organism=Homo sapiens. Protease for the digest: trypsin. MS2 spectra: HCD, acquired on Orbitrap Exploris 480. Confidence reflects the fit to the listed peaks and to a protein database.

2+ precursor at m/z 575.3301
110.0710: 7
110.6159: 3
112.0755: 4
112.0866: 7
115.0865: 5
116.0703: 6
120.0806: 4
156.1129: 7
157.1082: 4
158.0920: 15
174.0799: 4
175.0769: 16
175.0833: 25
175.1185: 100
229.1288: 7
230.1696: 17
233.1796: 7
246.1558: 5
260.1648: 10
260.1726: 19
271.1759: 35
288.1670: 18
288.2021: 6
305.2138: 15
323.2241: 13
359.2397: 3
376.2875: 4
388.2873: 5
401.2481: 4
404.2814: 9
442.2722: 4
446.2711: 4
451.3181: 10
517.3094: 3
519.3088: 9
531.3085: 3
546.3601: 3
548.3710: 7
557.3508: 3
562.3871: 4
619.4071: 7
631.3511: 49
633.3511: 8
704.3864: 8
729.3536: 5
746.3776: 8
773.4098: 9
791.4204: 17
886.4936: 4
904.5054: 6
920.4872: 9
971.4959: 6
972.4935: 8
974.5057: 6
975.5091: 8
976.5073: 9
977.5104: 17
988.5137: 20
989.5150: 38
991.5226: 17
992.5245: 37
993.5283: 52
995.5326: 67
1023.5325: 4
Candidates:
* [TMTpro]-VDNASLAR, 99%
Modified residues: a TMTpro tag on the N-terminus
Formula: C42[13C]7H85N13[15N]2O16
Monoisotopic mass: 1148.6474 Da
Precursor error: -1.5 ppm
Share of listed intensity explained: 35%
Cleavages seen: 7 of 7
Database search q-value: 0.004
Organism: Homo sapiens
Precursor neutral mass: 1148.646 Da
Residues whose order the peaks leave open: none
Interpreted peaks: 112.0866 -> R-NH3 immonium, 157.1082 -> y1-H2O, 158.0920 -> y1-NH3, 175.1185 -> y1, 229.1288 -> y2-NH3, 246.1558 -> y2, 305.2138 -> cleaved tag, 359.2397 -> y3, 376.2875 -> a1, 404.2814 -> b1, 446.2711 -> y4, 517.3094 -> y5, 519.3088 -> b2, 631.3511 -> y6, 633.3511 -> b3, 704.3864 -> b4, 729.3536 -> y7-NH3, 746.3776 -> y7, 773.4098 -> b5-H2O, 791.4204 -> b5, 886.4936 -> b6-H2O, 904.5054 -> b6